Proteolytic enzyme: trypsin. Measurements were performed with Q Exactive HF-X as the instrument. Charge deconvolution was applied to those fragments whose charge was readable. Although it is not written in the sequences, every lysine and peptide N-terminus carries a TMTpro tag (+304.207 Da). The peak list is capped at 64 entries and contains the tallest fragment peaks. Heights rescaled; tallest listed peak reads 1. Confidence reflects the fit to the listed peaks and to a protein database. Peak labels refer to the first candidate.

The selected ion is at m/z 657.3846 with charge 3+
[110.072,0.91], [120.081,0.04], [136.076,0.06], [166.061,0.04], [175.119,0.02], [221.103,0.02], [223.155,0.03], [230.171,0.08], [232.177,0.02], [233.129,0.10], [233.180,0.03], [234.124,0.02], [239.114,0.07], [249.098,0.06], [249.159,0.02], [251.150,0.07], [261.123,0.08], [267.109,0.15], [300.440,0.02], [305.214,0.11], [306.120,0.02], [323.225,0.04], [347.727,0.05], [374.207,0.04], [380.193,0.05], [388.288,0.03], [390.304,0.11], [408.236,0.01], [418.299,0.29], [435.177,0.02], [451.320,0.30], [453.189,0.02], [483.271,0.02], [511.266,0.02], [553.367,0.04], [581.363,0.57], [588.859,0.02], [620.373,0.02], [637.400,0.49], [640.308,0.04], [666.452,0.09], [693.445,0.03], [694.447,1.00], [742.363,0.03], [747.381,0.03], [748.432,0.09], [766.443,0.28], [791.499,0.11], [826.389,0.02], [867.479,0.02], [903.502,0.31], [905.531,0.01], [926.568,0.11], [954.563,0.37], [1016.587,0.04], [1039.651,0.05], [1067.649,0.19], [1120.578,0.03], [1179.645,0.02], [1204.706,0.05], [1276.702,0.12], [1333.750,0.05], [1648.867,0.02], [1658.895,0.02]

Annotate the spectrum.
451.320: y1 +K
637.400: y2 +W
766.443: y3 +E
903.502: y4 +H
1016.587: y5 +L
1179.645: y6 +Y
1276.702: y7 +P
418.299: b1 +I
581.363: b2 +Y
694.447: b3 +L
791.499: b4 +P
954.563: b5 +Y
1067.649: b6 +L
1204.706: b7 +H
1333.750: b8 +E
620.373: y2-NH3
748.432: y3-H2O
390.304: a1
553.367: a2
666.452: a3
926.568: a5
1039.651: a6
223.155: int LH-CO
233.129: int PY-CO
239.114: int HE-CO
249.098: int HE-H2O
251.150: int LH
261.123: int PY
267.109: int HE
374.207: int YLP
380.193: int LHE
435.177: int HEW-H2O
453.189: int HEW
511.266: int PYLH
640.308: int PYLHE
826.389: int PYLHEW
110.072: imm H
136.076: imm Y
305.214: cleaved tag

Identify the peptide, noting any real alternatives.
IYLPYLHEWK, probability 99%

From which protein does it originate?
Tumor susceptibility gene 101 protein (TSG101, Q99816), residues 109 to 118.

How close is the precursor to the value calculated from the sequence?
m/z (calc) = 657.3847; error = -0.1 ppm.